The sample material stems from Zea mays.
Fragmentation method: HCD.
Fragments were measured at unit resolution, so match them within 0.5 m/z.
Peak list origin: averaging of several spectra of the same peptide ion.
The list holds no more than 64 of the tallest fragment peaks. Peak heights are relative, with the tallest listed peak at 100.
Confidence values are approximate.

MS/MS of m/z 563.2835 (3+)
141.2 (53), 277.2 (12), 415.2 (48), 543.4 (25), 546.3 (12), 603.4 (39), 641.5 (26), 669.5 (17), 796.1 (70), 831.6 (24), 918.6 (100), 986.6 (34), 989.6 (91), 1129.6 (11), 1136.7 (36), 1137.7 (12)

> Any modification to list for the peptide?
None.

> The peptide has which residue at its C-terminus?
It is lysine (K).

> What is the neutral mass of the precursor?
1686.829 Da, obtained as 3 × (m/z − 1.00728).

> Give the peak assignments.
141.2 -> a2+, 415.2 -> b4+, 543.4 -> b10++, 603.4 -> y5+, 796.1 -> y14++, 831.6 -> y7+, 918.6 -> y8+, 986.6 -> b9+, 989.6 -> y9+, 1136.7 -> y10+, 1137.7 -> y10+ isotope

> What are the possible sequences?
1. PAMDHFASEVETLLK (near certain)

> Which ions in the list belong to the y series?
y5, y7, y8, y9, y10 and y14.

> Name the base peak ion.
The m/z 918.6 peak is y8+, meaning the last 8 residues (SEVETLLK), charge 1+.

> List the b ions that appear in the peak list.
b4, b9 and b10.